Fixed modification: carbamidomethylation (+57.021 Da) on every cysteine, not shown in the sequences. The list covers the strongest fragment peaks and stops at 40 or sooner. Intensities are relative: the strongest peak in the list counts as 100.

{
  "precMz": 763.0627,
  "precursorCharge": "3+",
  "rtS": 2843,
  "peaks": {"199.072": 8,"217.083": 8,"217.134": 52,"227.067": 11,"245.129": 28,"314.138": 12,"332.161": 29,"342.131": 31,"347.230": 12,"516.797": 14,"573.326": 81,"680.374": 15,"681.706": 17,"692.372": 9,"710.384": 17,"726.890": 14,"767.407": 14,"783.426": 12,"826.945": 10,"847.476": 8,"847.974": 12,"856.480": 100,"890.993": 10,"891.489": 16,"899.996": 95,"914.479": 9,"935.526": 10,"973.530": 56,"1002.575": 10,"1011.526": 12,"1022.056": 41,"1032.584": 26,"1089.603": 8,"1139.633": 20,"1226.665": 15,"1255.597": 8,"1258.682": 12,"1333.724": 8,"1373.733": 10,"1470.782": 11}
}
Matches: {"[Formyl]-SEPFSPSLRPEPPKHPESIK": "leaning", "S[Formyl]EPFSPSLRPEPPKHPESIK": "doubtful"}
Localization is not certain.
Protein: Bromodomain-containing protein 4 (BRD4, O60885)
Position in protein: 1122-1141
Organism: Homo sapiens
Ion assignments for the first candidate: 217.083 -> a2+, 217.134 -> int PF-CO, 227.067 -> b2-H2O+, 245.129 -> int PF, 314.138 -> a3+, 332.161 -> int PFS, 342.131 -> b3+, 347.230 -> y3+, 516.797 -> y9++, 573.326 -> y5+, 680.374 -> int PSLRPE, 681.706 -> y18+++, 692.372 -> y6-H2O+, 710.384 -> y6+, 847.476 -> y15-H2O++, 847.974 -> y15-NH3++, 856.480 -> y15++, 890.993 -> y16-H2O++, 891.489 -> y16-NH3++, 899.996 -> y16++, 935.526 -> y8+, 973.530 -> y17++, 1022.056 -> y18++, 1032.584 -> y9+, 1255.597 -> b11+, 1258.682 -> y11+

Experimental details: The sample was obtained from Homo sapiens. Myc-BRD4 immunoprecipitated from transfected HEK293T, SDS-PAGE band excised, in-gel trypsin digestion; nanoLC C18 (50 cm) 180 min gradient on Orbitrap Fusion Lumos, DDA with alternating HCD/ETD. The sample: strain: HEK293T; material: Myc-BRD4 immunoprecipitate gel band; genotype: overexpression of Myc-BRD4. Digestion of the proteins employed trypsin. Note that the data were acquired on Orbitrap Fusion Lumos with HCD fragmentation.